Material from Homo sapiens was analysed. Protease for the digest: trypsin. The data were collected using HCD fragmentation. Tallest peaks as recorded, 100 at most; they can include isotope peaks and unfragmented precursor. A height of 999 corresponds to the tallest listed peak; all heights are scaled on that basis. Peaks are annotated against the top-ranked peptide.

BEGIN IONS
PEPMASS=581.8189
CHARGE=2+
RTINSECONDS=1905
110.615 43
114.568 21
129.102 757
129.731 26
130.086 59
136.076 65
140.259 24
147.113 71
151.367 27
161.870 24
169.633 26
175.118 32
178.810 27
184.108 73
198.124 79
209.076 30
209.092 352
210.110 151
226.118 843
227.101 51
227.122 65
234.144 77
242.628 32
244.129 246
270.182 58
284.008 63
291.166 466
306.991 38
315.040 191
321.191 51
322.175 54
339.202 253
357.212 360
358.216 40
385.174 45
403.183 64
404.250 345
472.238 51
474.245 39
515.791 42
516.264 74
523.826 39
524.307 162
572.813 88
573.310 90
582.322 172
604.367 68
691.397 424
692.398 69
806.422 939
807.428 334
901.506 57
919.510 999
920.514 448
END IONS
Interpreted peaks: y1 = 147.113 | y2 = 234.144 | y3 = 291.166 | y4 = 404.250 | y6 = 604.367 | y7 = 691.397 | y8 = 806.422 | y9 = 919.510 | y10²⁺ = 524.307 | b2 = 244.129 | b3 = 357.212 | b4 = 472.238 | y1-H2O = 129.102 | y1-NH3 = 130.086 | y9-H2O = 901.506 | y10-NH3²⁺ = 515.791 | b2-H2O = 226.118 | b2-NH3 = 227.101 | b3-H2O = 339.202 | p-H2O²⁺ = 572.813 | p-NH3²⁺ = 573.310 | int. LN[+0.9840]SS = 403.183 | b2-H2O+i = 227.122 | b3+i = 358.216 | y7+i = 692.398 | y8+i = 807.428 | y9+i = 920.514
Best hit: DKLN[+0.9840]SSLIGSK (0.99)
Mods: deamidation on N4
Formula: C49H87N13O19
Error: -0.7 ppm
Bond coverage: 9 of 10
From protein: Lipoyl amidotransferase LIPT1, mitochondrial (LIPT1, Q9Y234)
Residues: 325-335
Species: Homo sapiens